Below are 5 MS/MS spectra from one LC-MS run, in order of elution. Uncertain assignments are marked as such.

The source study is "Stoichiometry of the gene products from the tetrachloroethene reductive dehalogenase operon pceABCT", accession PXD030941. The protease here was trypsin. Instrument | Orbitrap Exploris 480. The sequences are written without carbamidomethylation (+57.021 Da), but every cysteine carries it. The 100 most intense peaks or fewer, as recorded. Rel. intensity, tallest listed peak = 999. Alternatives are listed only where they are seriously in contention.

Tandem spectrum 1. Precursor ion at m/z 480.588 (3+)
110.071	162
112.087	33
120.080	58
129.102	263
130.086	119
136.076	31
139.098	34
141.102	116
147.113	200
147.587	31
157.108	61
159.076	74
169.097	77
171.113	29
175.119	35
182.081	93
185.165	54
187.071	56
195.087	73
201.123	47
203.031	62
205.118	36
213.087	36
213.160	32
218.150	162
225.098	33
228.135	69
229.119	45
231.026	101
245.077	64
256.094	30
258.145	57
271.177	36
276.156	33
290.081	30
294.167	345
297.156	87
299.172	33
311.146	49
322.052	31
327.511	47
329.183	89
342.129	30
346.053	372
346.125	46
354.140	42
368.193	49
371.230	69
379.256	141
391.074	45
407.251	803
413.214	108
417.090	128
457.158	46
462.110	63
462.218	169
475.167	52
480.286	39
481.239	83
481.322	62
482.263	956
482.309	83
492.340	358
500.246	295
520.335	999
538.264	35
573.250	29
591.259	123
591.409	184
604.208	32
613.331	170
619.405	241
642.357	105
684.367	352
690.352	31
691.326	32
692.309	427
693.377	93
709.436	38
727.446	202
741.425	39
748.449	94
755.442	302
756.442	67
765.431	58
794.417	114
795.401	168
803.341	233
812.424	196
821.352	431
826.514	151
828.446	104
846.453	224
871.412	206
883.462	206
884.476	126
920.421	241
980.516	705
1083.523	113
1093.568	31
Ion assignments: 147.113: y1, 218.150: y2, 462.218: y4, 591.259: y5, 692.309: y6, 821.352: y7, 920.421: y8, 294.167: b2, 147.587: b2^2+, 407.251: b3, 520.335: b4, 619.405: b5, 748.449: b6, 1093.568: b9, 129.102: y1-H2O, 130.086: y1-NH3, 201.123: y2-NH3, 329.183: y3-H2O, 573.250: y5-H2O, 803.341: y7-H2O, 276.156: b2-H2O, 379.256: a3, 492.340: a4, 591.409: a5, 346.125: internal TED, 475.167: internal ETED, 110.071: imm H, 112.087: imm R-NH3
Peptide matches:
1. RHILVETEDEAK [0.99]
PTMs: none | Formula: C61H102N18O22 | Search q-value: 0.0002 | Observed mass: 1438.742 Da | Cleavage: one end was not made by the enzyme | Stretches of unproven order: R1-H2

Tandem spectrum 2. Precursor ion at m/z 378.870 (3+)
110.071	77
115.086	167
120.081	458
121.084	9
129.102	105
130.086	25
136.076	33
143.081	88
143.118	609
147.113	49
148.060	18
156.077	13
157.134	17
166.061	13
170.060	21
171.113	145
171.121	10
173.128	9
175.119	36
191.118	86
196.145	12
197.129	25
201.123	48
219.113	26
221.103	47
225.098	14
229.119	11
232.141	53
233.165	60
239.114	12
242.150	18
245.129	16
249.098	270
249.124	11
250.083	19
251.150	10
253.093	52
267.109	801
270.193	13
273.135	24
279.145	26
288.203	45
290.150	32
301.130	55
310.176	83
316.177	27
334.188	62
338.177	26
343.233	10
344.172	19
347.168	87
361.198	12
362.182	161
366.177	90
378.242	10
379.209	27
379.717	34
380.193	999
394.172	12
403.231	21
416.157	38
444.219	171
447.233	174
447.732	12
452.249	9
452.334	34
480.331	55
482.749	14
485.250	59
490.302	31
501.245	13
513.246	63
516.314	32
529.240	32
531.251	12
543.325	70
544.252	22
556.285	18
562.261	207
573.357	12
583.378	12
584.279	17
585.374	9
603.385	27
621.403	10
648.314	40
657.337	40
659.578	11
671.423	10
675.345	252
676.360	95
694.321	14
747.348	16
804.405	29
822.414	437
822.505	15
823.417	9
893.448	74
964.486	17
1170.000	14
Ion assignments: 147.113: y1, 310.176: y2, 447.233: y3, 562.261: y4, 675.345: y5, 338.177: y5^2+, 822.414: y6, 893.448: y7, 964.486: y8, 482.749: y8^2+, 171.113: b2, 242.150: b3, 129.102: y1-H2O, 130.086: y1-NH3, 544.252: y4-H2O, 657.337: y5-H2O, 804.405: y6-H2O, 143.118: a2, 115.086: internal AA-CO, 143.081: internal AA, 191.118: internal AF-CO, 201.123: internal LD-CO, 219.113: internal AF, 225.098: internal DH-CO, 229.119: internal LD, 253.093: internal DH, 273.135: internal HY-CO, 290.150: internal AAF, 301.130: internal HY, 366.177: internal LDH, 403.231: internal AAFL, 416.157: internal DHY, 513.246: internal FLDH, 529.240: internal LDHY, 110.071: imm H, 120.081: imm F, 136.076: imm Y, 121.084: imm F 13C, 823.417: y6 13C
Peptide matches:
1. AVAAFLDHYK [0.99]
PTMs: none | Formula: C54H79N13O14 | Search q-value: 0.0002 | Observed mass: 1133.588 Da | Cleavage: one end was not made by the enzyme | Stretches of unproven order: A1-V2

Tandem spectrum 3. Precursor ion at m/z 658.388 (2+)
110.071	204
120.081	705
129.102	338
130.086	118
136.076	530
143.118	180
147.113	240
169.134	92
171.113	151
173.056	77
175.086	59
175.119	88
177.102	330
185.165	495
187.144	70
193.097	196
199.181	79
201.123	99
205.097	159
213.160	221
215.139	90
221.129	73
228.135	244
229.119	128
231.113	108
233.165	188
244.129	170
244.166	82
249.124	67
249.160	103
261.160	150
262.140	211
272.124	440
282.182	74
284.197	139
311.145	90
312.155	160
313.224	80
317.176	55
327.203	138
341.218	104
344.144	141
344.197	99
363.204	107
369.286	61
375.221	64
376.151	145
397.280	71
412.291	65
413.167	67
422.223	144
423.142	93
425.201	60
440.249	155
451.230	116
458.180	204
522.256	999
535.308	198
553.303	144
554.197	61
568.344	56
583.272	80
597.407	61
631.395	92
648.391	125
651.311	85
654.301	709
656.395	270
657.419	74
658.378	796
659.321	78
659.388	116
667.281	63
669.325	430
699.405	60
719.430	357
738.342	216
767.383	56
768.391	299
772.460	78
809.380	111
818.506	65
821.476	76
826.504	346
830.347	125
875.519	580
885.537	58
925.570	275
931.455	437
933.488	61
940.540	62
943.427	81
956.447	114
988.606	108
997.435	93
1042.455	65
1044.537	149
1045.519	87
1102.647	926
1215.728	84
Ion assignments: 147.113: y1, 375.221: y3, 656.395: y6, 826.504: y8, 925.570: y9, 171.113: b2, 228.135: b3, 129.102: y1-H2O, 130.086: y1-NH3, 143.118: a2, 136.076: imm Y
Peptide matches:
1. GLGYVGLPLAVEK [0.80]
Observed mass: 1314.761 Da

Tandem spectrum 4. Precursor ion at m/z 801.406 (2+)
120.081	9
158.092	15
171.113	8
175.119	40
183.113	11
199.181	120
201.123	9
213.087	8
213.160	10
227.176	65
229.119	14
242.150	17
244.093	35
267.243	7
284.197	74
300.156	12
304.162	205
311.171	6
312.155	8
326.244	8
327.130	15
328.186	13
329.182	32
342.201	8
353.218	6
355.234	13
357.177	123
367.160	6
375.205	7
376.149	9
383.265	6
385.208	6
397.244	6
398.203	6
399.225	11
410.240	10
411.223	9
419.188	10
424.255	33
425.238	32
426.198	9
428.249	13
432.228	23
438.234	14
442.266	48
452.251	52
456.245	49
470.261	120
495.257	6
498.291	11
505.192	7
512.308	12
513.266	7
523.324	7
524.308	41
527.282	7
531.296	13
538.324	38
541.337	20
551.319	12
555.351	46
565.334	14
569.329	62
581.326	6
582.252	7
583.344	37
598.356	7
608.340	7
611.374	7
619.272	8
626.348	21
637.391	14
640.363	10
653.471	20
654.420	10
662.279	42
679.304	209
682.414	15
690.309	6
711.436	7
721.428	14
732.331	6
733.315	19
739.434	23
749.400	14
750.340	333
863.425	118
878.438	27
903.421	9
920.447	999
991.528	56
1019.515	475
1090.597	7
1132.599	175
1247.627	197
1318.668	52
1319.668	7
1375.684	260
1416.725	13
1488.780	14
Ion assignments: 375.205: y3, 432.228: y4, 531.296: y5, 749.400: y7, 878.438: y8, 991.528: y9, 1090.597: y10, 1416.725: y13, 158.092: a2, 120.081: imm F
Peptide matches:
1. NAPDNVLEFAVGPMK [0.70]
Observed mass: 1600.797 Da

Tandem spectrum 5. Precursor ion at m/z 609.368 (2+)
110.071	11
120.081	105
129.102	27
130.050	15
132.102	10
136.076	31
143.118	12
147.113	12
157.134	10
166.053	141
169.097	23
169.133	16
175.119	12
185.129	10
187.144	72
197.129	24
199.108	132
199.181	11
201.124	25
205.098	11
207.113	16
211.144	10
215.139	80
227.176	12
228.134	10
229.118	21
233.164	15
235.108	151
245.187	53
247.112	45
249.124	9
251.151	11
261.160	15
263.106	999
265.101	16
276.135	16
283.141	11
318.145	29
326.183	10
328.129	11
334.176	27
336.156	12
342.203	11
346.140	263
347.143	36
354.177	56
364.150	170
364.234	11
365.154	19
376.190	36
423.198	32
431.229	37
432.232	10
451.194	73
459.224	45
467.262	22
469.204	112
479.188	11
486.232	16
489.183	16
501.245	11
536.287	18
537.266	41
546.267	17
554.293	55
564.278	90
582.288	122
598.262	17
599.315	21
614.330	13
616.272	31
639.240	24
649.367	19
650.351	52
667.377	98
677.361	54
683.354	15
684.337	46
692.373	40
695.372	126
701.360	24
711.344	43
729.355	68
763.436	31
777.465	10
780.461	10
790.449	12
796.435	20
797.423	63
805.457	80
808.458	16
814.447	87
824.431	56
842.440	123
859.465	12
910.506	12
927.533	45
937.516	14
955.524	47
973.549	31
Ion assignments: 132.102: y1, 245.187: y2, 251.151: b2, 364.234: b3, 692.373: b6, 805.457: b7, 973.549: b9, 227.176: y2-H2O, 777.465: a7, 110.071: imm H
Peptide matches:
1. LHLVDNLPALL [0.70]
Observed mass: 1216.721 Da